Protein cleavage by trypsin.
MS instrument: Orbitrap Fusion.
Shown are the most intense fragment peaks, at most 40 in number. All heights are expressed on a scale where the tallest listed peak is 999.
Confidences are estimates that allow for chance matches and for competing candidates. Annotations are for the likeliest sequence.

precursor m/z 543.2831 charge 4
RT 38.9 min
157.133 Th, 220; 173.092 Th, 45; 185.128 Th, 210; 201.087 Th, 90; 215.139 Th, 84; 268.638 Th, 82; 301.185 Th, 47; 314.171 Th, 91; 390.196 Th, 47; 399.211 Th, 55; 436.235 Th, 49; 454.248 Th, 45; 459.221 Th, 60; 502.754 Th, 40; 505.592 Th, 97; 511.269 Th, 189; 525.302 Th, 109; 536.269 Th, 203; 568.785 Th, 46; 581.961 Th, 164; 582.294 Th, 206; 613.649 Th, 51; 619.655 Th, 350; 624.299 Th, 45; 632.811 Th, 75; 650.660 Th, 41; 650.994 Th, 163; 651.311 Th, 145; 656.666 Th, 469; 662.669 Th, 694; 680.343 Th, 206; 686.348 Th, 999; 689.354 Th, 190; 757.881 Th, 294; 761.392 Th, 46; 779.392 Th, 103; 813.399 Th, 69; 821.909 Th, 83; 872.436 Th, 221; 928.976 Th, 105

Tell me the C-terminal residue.
Arginine, i.e. R.

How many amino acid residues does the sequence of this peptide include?
Peptide length = 18 residues.

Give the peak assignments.
399.211 y3, 536.269 y4, 268.638 y4++, 779.392 y6, 390.196 y6++, 454.248 y7++, 511.269 y8++, 568.785 y9++, 632.811 y10++, 689.354 y11++, 757.881 y12++, 505.592 y12+++, 821.909 y13++, 872.436 y14++, 581.961 y14+++, 928.976 y15++, 619.655 y15+++, 662.669 y16+++, 686.348 y17+++, 185.128 b2, 314.171 b3, 502.754 y8-NH3++, 624.299 y10-NH3++, 680.343 y11-H2O++, 813.399 y13-NH3++, 157.133 a2, 173.092 internal-AE-CO, 201.087 internal-AE, 215.139 internal-LT, 582.294 y14+++ iso1

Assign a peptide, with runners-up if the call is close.
* IAELTQHLQDNKKDHHSR (0.99)

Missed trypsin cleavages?
2 (after K12 and K13).

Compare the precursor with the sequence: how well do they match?
Using the theoretical m/z of 543.2833, one obtains an error of -0.3 ppm.